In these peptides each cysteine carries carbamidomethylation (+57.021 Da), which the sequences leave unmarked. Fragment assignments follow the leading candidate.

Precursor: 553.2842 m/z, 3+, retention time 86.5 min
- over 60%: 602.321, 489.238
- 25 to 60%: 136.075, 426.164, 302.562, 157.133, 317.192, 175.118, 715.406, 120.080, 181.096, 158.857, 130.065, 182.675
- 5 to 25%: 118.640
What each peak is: 120.080 [imm(F)]; 136.075 [imm(Y)]; 157.133 [a2]; 175.118 [y1]; 317.192 [y3]; 426.164 [int(FYD)]; 489.238 [y5]; 602.321 [y6]; 715.406 [y7]
Top hit: ALFYDFWIIGDAAR (90%)
Elemental formula: C81H112N18O20
Matched intensity: 73%
Backbone bonds with an ion: 5 of 13
Source protein: Alpha-mannosidase (ASPBRDRAFT_115517, A0A1L9UVH3)
Protein's organism: Aspergillus brasiliensis
Observed mass: 1656.831 Da

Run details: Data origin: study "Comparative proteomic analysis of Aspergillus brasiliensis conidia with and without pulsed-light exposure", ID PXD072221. The sample analysed here came from Aspergillus brasiliensis CBS 101740. Conditions of this sample: strain: CBS 101740; material: conidia; treatment: untreated control; dose: 0 J/cm2. The proteins underwent trypsin digestion. Acquisition instrument: Q Exactive HF.